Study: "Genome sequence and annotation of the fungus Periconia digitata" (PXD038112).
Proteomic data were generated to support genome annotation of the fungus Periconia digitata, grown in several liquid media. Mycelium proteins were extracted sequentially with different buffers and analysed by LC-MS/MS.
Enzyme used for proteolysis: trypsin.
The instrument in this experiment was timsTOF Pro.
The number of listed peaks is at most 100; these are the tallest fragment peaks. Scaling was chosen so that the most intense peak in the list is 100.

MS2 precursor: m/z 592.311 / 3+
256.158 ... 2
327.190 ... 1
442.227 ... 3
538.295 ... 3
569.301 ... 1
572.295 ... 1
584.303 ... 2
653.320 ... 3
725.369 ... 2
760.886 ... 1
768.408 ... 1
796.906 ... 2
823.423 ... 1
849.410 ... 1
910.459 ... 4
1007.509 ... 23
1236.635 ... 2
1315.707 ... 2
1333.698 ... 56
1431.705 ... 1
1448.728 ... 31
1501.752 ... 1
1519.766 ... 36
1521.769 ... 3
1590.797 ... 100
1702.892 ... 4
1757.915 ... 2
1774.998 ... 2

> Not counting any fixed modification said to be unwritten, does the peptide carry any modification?
Modifications to report: none.

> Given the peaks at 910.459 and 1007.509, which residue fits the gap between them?
Gap: 97.050 | Match: proline (P) | Residue mass: 97.053

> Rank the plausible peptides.
ALAADPTKPSGLDLYSR
Match probability: 99%

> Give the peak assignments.
442.227 b5, 538.295 y4, 653.320 y5, 823.423 y7, 910.459 y8, 1007.509 y9, 1333.698 y12, 1431.705 y13-NH3, 1448.728 y13, 1501.752 y14-H2O, 1519.766 y14, 1590.797 y15

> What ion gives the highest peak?
Ion y15 is the peak at m/z 1590.797: the last 15 residues (AADPTKPSGLDLYSR), charge 1+.

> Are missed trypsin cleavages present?
There are none.